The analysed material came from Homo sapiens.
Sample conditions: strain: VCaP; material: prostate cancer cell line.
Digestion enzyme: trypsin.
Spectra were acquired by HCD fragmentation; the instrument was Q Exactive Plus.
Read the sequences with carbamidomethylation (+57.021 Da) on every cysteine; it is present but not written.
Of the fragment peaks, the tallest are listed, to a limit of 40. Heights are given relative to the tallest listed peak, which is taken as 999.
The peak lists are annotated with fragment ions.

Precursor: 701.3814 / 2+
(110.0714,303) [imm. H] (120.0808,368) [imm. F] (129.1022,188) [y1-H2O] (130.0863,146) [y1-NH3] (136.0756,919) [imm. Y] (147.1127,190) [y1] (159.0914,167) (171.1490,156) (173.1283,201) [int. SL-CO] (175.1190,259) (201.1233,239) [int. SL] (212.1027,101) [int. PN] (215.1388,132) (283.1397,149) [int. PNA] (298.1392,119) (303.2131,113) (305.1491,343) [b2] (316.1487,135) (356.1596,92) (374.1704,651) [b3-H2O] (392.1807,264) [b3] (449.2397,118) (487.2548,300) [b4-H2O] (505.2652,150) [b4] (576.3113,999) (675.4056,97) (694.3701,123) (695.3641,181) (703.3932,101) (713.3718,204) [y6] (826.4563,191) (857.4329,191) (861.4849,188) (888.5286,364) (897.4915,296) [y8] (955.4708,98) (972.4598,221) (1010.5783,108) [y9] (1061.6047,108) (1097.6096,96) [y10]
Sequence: [Formyl]-LYSLALHPNAFK
Match confidence: 0.90
Modified residues: formylation on the N-terminus
Elemental formula: C67H100N16O17
Intensity explained: 56%
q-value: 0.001
Protein: DNA-dependent protein kinase catalytic subunit (PRKDC, P78527)
Protein positions: 1063-1074
Neutral mass: 1400.748 Da
Residues the ladder does not order: L1-Y2, A5-L6, H7-F11